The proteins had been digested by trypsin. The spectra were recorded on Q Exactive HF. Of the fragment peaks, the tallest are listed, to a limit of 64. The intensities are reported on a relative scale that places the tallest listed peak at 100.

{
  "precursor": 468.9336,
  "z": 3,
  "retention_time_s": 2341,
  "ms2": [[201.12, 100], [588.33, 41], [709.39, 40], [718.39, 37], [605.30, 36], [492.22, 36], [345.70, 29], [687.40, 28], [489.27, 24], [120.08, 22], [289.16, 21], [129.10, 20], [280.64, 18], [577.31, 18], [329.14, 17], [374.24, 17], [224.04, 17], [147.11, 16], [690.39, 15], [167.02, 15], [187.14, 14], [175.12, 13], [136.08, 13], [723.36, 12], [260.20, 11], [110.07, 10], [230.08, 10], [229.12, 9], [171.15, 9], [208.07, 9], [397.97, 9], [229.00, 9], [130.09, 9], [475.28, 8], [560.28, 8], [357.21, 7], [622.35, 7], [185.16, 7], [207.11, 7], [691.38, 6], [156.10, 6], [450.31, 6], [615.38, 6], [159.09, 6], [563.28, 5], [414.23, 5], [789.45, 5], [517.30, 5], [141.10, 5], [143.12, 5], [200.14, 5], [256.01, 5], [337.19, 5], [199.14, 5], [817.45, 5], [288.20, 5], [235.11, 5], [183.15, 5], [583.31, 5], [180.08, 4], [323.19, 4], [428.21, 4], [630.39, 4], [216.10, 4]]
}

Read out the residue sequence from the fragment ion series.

Precursor (3+) at m/z 468.9336: neutral mass 1403.779 Da.

Start at 19.018 (water plus a proton) and follow the y series from the C-terminus:
y1 147.11: +128.09 = K
y2 260.20: +113.09 = L/I
y3 374.24: +114.04 = N
y4 489.27: +115.03 = D
y5 588.33: +99.06 = V
y6 687.40: +99.07 = V
Step from the final y ion to the whole peptide (MH+): 717.39 = a gap, not read here

b ions read from the N-terminal end; the starting point is a proton (1.007):
b ion 492.22: +491.21 = a gap, not read here
b ion 605.30: +113.08 = L/I
b ion 718.39: +113.09 = L/I
b ion 817.45: +99.06 = V

These steps get as far as [gap 491.21]LLVVDNLK, leaving the gaps open. I and L are not distinguished.

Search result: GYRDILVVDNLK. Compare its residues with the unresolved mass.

GYRD accounts for the 491.21 gap (calc. 491.213).
The peptide's calculated mass is 1403.777 Da.

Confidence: 99%
Interpreted peaks: 129.10 [y1-H2O] | 130.09 [y1-NH3] | 136.08 [imm. Y] | 147.11 [y1] | 260.20 [y2] | 329.14 [int(VDN)] | 357.21 [y3-NH3] | 374.24 [y3] | 428.21 [int(VVDN)] | 489.27 [y4] | 492.22 [b4] | 577.31 [a5] | 588.33 [y5] | 605.30 [b5] | 687.40 [y6] | 690.39 [a6] | 718.39 [b6] | 789.45 [a7] | 817.45 [b7]